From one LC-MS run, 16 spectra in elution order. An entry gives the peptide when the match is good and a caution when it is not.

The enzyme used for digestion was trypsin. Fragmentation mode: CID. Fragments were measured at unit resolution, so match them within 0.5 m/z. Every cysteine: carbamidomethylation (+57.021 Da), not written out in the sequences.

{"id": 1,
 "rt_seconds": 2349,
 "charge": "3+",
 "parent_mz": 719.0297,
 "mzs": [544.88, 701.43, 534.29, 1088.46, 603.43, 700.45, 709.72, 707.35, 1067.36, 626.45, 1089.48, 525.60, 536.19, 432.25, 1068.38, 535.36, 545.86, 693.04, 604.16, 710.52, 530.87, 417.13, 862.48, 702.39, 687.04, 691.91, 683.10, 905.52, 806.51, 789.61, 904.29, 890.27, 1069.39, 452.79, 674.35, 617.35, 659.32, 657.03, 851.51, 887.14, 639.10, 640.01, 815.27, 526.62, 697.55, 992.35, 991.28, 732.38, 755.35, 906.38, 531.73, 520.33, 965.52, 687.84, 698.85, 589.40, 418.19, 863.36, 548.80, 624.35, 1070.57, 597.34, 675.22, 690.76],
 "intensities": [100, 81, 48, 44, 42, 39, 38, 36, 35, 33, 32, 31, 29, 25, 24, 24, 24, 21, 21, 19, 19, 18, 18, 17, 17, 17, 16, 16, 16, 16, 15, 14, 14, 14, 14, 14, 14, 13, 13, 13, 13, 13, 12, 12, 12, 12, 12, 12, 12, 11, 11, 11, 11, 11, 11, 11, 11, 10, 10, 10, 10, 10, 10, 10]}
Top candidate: LAQHQPTQYPTSEELSIGR
Probability: 99%
Lower-ranked matches: -
Elemental formula: C93H147N27O32 | Intensity explained: 34% | Observed mass: 2154.067 Da
Ions assigned:
| m/z | ion |
|---|---|
| 432.25 | y4 |
| 452.79 | b8^2 |
| 534.29 | b9^2 |
| 544.88 | y10^2 |
| 626.45 | y11^2 |
| 674.35 | y6 |
| 789.61 | y14^2 |
| 862.48 | b15^2 |
| 890.27 | y8 |
| 904.29 | b8 |
| 991.28 | y9 or b18^2 |
| 1067.36 | b9 |
| 1068.38 | b9+i |
| 1088.46 | y10 |
| 1089.48 | y10+i |

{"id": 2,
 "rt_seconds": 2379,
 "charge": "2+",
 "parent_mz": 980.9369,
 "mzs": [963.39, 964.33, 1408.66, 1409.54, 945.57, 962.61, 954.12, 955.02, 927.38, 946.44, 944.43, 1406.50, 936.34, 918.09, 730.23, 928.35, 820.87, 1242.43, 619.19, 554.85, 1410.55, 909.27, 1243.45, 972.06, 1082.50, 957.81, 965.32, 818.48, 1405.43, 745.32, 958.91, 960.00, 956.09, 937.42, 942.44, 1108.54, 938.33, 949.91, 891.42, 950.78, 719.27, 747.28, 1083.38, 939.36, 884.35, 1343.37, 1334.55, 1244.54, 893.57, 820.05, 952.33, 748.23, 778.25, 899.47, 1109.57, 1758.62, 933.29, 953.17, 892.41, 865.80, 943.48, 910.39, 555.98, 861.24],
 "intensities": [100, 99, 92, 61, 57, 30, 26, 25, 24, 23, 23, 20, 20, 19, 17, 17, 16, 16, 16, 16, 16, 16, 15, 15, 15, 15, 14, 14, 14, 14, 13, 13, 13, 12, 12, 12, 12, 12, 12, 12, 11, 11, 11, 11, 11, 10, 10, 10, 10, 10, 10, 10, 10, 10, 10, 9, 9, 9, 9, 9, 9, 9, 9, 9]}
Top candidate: GTYSFYCTPHQGAGMVGK
Probability: 90%
Lower-ranked matches: -
Elemental formula: C86H125N23O26S2 | Intensity explained: 14% | Observed mass: 1959.859 Da
Ions assigned:
| m/z | ion |
|---|---|
| 619.19 | y7 |
| 719.27 | b6 |
| 730.23 | y8-NH3 |
| 747.28 | y8 |
| 861.24 | b7-H2O |
| 884.35 | y9 |
| 952.33 | a8 or y17^2 |
| 972.06 | parent-H2O^2 |
| 1082.50 | y11 |
| 1083.38 | y11+i |
| 1242.43 | y12 |
| 1243.45 | y12+i |
| 1405.43 | y13 |

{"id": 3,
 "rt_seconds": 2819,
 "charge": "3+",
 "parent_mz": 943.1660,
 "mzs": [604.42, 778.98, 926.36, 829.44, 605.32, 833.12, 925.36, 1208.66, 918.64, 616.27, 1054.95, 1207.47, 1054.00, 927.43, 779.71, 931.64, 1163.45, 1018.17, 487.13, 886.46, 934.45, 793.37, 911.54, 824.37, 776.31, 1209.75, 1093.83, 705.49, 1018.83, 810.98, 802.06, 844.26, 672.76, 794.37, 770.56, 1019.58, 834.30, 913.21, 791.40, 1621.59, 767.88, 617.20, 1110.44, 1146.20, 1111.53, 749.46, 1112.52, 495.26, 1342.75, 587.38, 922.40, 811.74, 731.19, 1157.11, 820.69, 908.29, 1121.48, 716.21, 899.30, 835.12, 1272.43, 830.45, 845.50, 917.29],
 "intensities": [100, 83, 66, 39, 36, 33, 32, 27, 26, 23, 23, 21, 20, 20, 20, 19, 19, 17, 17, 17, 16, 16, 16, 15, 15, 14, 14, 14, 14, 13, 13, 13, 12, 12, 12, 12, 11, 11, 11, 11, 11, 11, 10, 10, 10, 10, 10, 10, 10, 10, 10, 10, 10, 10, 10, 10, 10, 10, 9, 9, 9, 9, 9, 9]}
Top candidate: QVKPVAVAPDGTPASDSPPSPIEAQIQK
Probability: 90%
Lower-ranked matches: -
Elemental formula: C124H203N33O42 | Intensity explained: 35% | Observed mass: 2826.476 Da
Ions assigned:
| m/z | ion |
|---|---|
| 587.38 | y5 |
| 604.42 | y11^2 |
| 716.21 | y6 |
| 776.31 | b8-NH3 |
| 793.37 | b8 |
| 810.98 | b17^2 |
| 829.44 | y7 |
| 830.45 | y7+i |
| 833.12 | y16^2 |
| 908.29 | b19^2 or y8-H2O |
| 926.36 | y8 |
| 927.43 | y8+i |
| 1018.17 | y20^2 |
| 1110.44 | y10 |
| 1163.45 | b12 |
| 1207.47 | y11 |

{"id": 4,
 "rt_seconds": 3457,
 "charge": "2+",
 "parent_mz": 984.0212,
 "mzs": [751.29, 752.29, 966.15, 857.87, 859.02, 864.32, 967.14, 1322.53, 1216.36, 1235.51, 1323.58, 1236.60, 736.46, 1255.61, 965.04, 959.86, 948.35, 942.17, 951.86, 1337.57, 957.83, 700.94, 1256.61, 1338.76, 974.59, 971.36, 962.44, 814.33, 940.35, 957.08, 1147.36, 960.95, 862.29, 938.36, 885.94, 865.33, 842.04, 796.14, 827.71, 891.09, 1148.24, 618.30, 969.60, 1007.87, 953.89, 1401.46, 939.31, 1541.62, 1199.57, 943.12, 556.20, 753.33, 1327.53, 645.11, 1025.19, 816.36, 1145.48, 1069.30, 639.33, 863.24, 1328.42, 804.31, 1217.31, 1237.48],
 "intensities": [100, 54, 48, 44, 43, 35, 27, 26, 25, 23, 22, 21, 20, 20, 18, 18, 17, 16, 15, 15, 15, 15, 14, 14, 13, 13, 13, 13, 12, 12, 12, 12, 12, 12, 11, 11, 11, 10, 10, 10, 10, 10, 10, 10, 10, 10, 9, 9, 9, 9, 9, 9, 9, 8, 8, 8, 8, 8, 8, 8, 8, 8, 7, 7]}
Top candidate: AAQGVGLDYLDIPHTQIR
Probability: 60%
Lower-ranked matches: -
Observed mass: 1966.028 Da
Ions assigned:
| m/z | ion |
|---|---|
| 751.29 | y6 |
| 752.29 | y6+i |
| 864.32 | y7 |
| 865.33 | y7+i |
| 948.35 | y17^2 |
| 962.44 | y8-NH3 |
| 971.36 | b10-NH3 |
| 1199.57 | b12-NH3 |
| 1216.36 | b12 |
| 1217.31 | b12+i |
| 1255.61 | y10 |
| 1256.61 | y10+i |

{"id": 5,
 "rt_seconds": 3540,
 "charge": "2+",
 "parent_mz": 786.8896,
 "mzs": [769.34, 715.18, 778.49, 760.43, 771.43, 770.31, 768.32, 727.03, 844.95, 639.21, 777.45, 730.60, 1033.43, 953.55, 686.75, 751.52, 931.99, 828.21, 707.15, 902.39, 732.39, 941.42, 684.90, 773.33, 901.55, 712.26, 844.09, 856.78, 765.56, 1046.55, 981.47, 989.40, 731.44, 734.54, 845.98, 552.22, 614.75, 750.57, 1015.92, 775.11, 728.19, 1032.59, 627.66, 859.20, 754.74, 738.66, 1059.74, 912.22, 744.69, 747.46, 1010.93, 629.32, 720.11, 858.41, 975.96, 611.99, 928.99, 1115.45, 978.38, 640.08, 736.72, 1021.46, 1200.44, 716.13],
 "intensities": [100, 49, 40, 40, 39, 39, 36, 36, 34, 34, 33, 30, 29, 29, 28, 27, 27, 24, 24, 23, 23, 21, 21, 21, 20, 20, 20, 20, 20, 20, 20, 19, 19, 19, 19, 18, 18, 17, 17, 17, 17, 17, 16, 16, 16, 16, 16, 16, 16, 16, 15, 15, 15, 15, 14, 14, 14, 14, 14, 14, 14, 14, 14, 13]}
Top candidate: SLAACELLYNAGYK
Probability: 90%
Lower-ranked matches: -
Elemental formula: C70H109N17O22S | Intensity explained: 13% | Observed mass: 1571.765 Da
Ions assigned:
| m/z | ion |
|---|---|
| 552.22 | y5 |
| 715.18 | y6 |
| 716.13 | y6+i |
| 777.45 | parent-H2O^2 |
| 828.21 | y7 |
| 858.41 | b8 |
| 941.42 | y8 |
| 1021.46 | b9 |

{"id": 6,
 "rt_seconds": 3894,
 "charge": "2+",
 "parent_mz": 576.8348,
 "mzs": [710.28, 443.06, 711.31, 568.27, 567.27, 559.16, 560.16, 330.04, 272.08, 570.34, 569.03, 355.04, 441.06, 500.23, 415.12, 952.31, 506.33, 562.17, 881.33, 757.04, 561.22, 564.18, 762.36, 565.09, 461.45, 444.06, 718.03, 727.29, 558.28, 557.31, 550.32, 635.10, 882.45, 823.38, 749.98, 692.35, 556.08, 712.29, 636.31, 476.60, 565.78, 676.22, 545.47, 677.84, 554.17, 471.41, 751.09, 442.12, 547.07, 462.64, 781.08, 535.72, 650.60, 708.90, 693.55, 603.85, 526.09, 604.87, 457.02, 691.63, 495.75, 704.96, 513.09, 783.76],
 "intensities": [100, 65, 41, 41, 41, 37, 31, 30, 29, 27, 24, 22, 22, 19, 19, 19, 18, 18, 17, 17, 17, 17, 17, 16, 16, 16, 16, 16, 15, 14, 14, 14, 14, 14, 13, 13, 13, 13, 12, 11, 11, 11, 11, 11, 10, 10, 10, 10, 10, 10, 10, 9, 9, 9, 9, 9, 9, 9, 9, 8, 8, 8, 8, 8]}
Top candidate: SLEIPILDPR
Probability: 98%
Lower-ranked matches: -
Elemental formula: C52H89N13O16 | Intensity explained: 32% | Observed mass: 1151.655 Da
Ions assigned:
| m/z | ion |
|---|---|
| 272.08 | y2 |
| 330.04 | b3 |
| 415.12 | a4 |
| 443.06 | b4 |
| 444.06 | b4+i |
| 500.23 | y4 |
| 710.28 | y6 |
| 711.31 | y6+i |
| 823.38 | y7 |
| 881.33 | b8 |
| 952.31 | y8 |

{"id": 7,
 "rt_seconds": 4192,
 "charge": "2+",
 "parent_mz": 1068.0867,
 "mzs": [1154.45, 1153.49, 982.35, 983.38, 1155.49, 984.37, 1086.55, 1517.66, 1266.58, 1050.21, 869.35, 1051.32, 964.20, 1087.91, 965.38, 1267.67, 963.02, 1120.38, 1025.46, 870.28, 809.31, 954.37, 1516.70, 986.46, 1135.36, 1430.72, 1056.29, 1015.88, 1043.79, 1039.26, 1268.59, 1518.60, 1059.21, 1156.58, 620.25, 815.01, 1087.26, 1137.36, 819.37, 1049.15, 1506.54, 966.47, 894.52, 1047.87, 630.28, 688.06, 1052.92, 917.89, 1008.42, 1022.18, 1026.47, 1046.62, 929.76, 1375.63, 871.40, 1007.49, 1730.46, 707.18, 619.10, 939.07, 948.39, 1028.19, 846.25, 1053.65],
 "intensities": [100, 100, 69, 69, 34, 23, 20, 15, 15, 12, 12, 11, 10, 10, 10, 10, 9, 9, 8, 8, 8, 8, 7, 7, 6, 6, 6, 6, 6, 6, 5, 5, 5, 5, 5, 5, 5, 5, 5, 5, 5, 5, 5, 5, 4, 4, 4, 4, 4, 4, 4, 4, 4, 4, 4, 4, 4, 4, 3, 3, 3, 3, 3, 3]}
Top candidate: KFETLSYLPPLTDEQLLK
Probability: 90%
Lower-ranked matches: -
Elemental formula: C100H159N21O30 | Intensity explained: 31% | Observed mass: 2134.159 Da
Ions assigned:
| m/z | ion |
|---|---|
| 619.10 | b5 |
| 630.28 | y5 |
| 846.25 | y7 |
| 869.35 | b7 |
| 870.28 | b7+i |
| 954.37 | a8 |
| 982.35 | b8 |
| 1153.49 | y10 |
| 1266.58 | y11 |
| 1267.67 | y11+i |
| 1516.70 | y13 |

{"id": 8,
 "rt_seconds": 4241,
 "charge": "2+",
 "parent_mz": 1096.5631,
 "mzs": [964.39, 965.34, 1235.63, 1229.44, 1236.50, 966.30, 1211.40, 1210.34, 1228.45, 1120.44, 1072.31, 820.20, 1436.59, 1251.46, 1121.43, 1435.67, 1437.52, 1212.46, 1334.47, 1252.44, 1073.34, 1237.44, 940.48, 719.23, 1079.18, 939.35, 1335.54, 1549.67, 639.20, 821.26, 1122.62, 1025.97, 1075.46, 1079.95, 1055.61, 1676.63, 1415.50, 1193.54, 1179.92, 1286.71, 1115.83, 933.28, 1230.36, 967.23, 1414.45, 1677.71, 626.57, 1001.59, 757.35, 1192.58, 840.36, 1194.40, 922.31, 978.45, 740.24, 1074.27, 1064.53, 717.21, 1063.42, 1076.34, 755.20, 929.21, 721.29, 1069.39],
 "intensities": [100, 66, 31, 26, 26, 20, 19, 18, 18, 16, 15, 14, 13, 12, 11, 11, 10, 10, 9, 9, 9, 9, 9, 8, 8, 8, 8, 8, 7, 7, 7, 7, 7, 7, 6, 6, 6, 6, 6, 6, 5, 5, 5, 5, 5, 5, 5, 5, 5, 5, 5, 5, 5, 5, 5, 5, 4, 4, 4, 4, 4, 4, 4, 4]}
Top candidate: SSGVNAGALTVDGVPIDSYLTR
Probability: 90%
Lower-ranked matches: -
Elemental formula: C94H154N26O34 | Intensity explained: 59% | Observed mass: 2191.112 Da
Ions assigned:
| m/z | ion |
|---|---|
| 639.20 | y5 |
| 740.24 | b9-NH3 |
| 757.35 | b9 |
| 840.36 | b10-H2O |
| 939.35 | b11-H2O |
| 940.48 | b11-NH3 |
| 964.39 | y8 |
| 965.34 | y8+i |
| 1063.42 | y9 |
| 1072.31 | b12 |
| 1073.34 | b12+i |
| 1120.44 | y10 |
| 1121.43 | y10+i |
| 1210.34 | b14-H2O |
| 1211.40 | b14-NH3 |
| 1212.46 | b14-NH3+i |
| 1228.45 | b14 |
| 1235.63 | y11 |
| 1236.50 | y11+i |
| 1334.47 | y12 |
| 1335.54 | y12+i |
| 1435.67 | y13 |
| 1676.63 | y16 |
| 1677.71 | y16+i |

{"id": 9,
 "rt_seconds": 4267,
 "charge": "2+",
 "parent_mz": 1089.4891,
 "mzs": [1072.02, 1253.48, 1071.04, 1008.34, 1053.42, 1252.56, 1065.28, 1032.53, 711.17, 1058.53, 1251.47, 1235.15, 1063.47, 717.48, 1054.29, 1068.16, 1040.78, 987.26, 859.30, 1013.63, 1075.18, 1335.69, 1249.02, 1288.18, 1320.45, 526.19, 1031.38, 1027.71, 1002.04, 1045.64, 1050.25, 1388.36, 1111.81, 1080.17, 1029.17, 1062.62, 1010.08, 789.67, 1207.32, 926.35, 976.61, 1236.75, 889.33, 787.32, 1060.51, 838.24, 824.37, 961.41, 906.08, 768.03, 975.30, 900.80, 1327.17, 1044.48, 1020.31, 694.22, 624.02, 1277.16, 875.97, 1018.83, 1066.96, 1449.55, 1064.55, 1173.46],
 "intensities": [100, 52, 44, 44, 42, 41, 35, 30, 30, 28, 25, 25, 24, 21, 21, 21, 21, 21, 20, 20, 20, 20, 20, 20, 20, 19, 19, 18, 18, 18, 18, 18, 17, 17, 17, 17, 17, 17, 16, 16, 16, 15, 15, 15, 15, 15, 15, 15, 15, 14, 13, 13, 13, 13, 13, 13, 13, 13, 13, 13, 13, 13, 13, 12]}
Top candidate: DLEEEIENMGGHLNAYTSR
Probability: 90%
Lower-ranked matches: -
Elemental formula: C90H140N26O35S | Intensity explained: 10% | Observed mass: 2176.964 Da
Ions assigned:
| m/z | ion |
|---|---|
| 526.19 | y4 |
| 694.22 | y6-NH3 |
| 711.17 | y6 or b6-H2O |
| 824.37 | y7 |
| 961.41 | y8 |
| 975.30 | y17^2 |
| 1320.45 | y12 |
| 1449.55 | y13 |

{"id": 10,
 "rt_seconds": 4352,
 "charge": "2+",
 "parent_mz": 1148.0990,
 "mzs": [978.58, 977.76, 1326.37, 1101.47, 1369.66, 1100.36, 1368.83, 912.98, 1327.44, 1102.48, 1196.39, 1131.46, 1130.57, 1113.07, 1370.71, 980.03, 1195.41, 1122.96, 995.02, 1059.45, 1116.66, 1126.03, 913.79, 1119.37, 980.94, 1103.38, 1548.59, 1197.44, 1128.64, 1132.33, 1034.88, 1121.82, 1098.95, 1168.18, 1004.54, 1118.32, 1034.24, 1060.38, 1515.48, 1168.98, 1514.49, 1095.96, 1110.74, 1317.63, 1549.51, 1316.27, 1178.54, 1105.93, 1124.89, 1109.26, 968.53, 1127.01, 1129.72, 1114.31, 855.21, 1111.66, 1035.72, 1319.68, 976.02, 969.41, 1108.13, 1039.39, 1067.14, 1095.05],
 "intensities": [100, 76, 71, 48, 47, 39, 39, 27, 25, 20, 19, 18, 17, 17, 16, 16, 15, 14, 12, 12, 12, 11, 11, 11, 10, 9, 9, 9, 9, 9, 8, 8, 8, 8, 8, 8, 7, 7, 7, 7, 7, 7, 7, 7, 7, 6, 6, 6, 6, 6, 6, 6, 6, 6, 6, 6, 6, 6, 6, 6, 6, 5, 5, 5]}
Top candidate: EVLPPVLGSSSEPPPLFDGTTR
Probability: 60%
Lower-ranked matches: -
Observed mass: 2294.183 Da
Ions assigned:
| m/z | ion |
|---|---|
| 977.76 | y19^2 |
| 1100.36 | y10 |
| 1195.41 | b12 |

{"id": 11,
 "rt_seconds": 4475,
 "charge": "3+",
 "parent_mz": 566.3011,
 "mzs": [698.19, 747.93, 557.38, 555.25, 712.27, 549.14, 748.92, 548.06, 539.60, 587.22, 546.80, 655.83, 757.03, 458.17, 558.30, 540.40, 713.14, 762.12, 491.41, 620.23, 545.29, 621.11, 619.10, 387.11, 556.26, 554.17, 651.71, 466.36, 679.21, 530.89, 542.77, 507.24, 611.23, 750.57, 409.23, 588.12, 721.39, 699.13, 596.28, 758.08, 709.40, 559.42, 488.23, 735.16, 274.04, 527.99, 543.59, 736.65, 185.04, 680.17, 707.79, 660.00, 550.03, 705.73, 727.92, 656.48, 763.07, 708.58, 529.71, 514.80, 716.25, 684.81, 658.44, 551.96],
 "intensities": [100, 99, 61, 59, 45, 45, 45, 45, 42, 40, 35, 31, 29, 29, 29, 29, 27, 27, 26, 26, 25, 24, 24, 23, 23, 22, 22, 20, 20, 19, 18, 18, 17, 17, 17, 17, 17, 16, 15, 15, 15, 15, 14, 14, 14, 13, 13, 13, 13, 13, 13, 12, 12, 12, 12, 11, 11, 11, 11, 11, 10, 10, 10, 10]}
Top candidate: ALASYLFNTEEALVR
Probability: 99%
Lower-ranked matches: -
Elemental formula: C77H121N19O24 | Intensity explained: 30% | Observed mass: 1695.881 Da
Ions assigned:
| m/z | ion |
|---|---|
| 185.04 | b2 |
| 274.04 | y2 |
| 387.11 | y3 |
| 409.23 | y7^2 |
| 458.17 | y4 |
| 466.36 | y8^2 |
| 491.41 | b9^2 |
| 539.60 | y9^2 |
| 546.80 | b10-H2O^2 |
| 587.22 | y5 |
| 588.12 | y5+i |
| 596.28 | y10^2 |
| 619.10 | b6 |
| 620.23 | b11^2 |
| 655.83 | b12^2 |
| 712.27 | b13^2 |
| 716.25 | y6 |
| 721.39 | y12^2 |
| 757.03 | y13^2 |

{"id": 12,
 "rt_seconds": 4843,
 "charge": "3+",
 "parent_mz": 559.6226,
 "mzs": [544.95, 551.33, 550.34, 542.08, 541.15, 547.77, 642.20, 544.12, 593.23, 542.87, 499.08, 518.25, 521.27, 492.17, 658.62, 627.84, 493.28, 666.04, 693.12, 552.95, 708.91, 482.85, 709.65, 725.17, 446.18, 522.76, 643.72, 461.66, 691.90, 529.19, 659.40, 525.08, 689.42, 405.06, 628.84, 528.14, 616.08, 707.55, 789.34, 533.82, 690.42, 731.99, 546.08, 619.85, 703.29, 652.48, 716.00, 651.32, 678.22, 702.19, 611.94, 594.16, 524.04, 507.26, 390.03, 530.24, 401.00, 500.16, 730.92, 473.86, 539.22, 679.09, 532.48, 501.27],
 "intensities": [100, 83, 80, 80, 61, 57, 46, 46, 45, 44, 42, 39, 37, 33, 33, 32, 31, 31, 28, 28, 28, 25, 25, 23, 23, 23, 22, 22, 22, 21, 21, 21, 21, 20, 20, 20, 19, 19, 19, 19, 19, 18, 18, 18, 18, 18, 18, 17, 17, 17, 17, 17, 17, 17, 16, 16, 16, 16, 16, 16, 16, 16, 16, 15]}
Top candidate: TDQLALAEELTSMVR
Probability: 90%
Lower-ranked matches: -
Elemental formula: C70H121N19O26S | Intensity explained: 14% | Observed mass: 1675.846 Da
Ions assigned:
| m/z | ion |
|---|---|
| 405.06 | y3 |
| 482.85 | y8^2 |
| 492.17 | y4 |
| 518.25 | y9^2 |
| 529.19 | b5 |
| 593.23 | y5 |
| 594.16 | y5+i |
| 642.20 | b6 |
| 730.92 | y13^2 |

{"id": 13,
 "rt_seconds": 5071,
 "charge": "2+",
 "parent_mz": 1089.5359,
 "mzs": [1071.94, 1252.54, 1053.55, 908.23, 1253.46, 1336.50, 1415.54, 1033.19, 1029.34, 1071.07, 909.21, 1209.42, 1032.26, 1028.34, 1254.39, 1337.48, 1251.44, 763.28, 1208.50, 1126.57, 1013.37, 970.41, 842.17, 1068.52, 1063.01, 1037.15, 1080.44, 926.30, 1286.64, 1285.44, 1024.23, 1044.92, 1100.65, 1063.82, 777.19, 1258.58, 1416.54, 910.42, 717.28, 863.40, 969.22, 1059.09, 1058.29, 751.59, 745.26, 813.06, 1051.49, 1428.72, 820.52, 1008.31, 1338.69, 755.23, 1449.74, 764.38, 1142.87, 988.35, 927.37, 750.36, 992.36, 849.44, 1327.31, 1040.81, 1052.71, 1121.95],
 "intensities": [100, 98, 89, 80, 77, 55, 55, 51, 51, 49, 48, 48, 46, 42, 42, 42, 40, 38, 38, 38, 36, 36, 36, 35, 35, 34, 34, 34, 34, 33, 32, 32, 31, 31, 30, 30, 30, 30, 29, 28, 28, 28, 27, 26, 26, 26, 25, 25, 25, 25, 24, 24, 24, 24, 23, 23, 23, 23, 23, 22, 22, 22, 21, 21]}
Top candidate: NPSADMLLQESELDFDLIK
Probability: 90%
Lower-ranked matches: -
Elemental formula: C95H152N22O34S | Intensity explained: 15% | Observed mass: 2177.057 Da
Ions assigned:
| m/z | ion |
|---|---|
| 750.36 | y6 |
| 842.17 | b8 |
| 863.40 | y7 |
| 970.41 | b9 |
| 992.36 | y8 |
| 1080.44 | parent-H2O^2 |
| 1208.50 | y10 |
| 1336.50 | y11 |
| 1337.48 | y11+i |
| 1428.72 | b13 |
| 1449.74 | y12 |

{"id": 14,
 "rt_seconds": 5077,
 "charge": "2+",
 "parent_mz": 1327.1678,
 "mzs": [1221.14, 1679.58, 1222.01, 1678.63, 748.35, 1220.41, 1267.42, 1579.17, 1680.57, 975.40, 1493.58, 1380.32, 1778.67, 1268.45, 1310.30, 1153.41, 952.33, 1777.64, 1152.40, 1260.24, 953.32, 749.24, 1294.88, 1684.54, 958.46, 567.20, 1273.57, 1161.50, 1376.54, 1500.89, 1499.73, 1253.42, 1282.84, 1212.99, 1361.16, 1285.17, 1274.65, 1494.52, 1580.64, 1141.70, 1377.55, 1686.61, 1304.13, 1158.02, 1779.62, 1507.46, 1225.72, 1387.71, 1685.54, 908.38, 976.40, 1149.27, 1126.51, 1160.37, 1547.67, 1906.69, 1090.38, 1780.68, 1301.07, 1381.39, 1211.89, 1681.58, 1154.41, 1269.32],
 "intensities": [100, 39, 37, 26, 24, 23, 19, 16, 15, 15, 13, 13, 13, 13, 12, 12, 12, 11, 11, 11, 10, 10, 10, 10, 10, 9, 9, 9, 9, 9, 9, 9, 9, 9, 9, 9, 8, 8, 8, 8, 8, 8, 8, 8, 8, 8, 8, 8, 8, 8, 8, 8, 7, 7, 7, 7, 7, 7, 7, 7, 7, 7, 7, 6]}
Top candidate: VNPANAPLVVGQLLDDECPEDFIK
Probability: 90%
Lower-ranked matches: -
Elemental formula: C117H185N29O39S | Intensity explained: 30% | Observed mass: 2652.321 Da
Ions assigned:
| m/z | ion |
|---|---|
| 567.20 | b6 |
| 748.35 | y6 |
| 749.24 | y6+i |
| 908.38 | y7 |
| 958.46 | b10-NH3 |
| 975.40 | b10 |
| 976.40 | b10+i |
| 1152.40 | y9 |
| 1220.41 | y22^2 |
| 1267.42 | y10 |
| 1268.45 | y10+i |
| 1273.57 | b13 |
| 1274.65 | b13+i |
| 1493.58 | y12 |
| 1494.52 | y12+i |
| 1678.63 | y14 |
| 1777.64 | y15 |
| 1778.67 | y15+i |

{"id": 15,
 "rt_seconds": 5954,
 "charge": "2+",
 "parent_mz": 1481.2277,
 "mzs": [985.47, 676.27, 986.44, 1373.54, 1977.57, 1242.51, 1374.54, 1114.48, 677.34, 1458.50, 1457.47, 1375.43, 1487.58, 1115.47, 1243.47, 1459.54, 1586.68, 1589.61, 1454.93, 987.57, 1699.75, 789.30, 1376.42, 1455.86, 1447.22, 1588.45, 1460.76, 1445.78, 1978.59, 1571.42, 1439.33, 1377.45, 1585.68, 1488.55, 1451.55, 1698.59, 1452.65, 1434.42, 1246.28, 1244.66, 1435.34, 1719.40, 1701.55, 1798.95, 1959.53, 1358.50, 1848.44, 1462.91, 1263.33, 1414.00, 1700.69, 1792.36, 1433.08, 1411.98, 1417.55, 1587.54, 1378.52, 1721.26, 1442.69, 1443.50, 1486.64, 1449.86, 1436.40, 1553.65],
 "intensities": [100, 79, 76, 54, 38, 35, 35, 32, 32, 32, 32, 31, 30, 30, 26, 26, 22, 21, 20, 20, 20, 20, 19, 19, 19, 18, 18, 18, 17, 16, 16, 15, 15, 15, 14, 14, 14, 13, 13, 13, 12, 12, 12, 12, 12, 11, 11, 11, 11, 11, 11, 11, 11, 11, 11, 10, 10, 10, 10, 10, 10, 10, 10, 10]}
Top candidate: TICEDSDPMDVLVLMQEPVLPGSFLR
Probability: 90%
Lower-ranked matches: -
Elemental formula: C129H209N31O42S3 | Intensity explained: 47% | Observed mass: 2960.441 Da
Ions assigned:
| m/z | ion |
|---|---|
| 676.27 | y6 |
| 677.34 | y6+i |
| 789.30 | y7 |
| 985.47 | y9 |
| 986.44 | y9+i |
| 1114.48 | y10 |
| 1242.51 | y11 |
| 1243.47 | y11+i |
| 1263.33 | b11 |
| 1358.50 | b12-H2O |
| 1373.54 | y12 |
| 1374.54 | y12+i |
| 1376.42 | b12 |
| 1377.45 | b12+i |
| 1457.47 | b13-H2O |
| 1486.64 | y13 |
| 1585.68 | y14 |
| 1588.45 | b14 |
| 1589.61 | b14+i |

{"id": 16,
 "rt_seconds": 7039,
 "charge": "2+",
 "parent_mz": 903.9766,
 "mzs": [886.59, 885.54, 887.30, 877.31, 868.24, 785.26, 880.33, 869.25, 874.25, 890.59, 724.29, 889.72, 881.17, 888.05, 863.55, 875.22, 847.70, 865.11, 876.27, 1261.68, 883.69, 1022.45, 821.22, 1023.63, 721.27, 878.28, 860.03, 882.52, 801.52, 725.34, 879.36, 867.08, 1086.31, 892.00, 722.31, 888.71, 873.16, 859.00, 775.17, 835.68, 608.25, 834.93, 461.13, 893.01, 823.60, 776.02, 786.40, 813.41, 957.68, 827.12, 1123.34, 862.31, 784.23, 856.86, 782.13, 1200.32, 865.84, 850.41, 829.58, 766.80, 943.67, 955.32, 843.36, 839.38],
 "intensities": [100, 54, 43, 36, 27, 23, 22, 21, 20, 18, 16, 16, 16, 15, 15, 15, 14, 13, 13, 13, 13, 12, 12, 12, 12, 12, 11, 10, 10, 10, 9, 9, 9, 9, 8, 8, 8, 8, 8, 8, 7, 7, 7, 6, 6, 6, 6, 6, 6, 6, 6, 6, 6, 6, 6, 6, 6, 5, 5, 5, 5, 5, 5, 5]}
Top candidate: (pyro)-QFTPTQVLGMLFSNLK
Probability: 90%
Lower-ranked matches: -
Elemental formula: C84H131N19O23S | Intensity explained: 16% | Observed mass: 1805.939 Da
Ions assigned:
| m/z | ion |
|---|---|
| 461.13 | y4 |
| 608.25 | y5 |
| 721.27 | y6 |
| 724.29 | y13^2 |
| 785.26 | b7 |
| 786.40 | b7+i |
| 880.33 | b8-H2O |
| 881.17 | b8-H2O+i |
| 955.32 | b9 |
| 1022.45 | y9 |
| 1086.31 | b10 |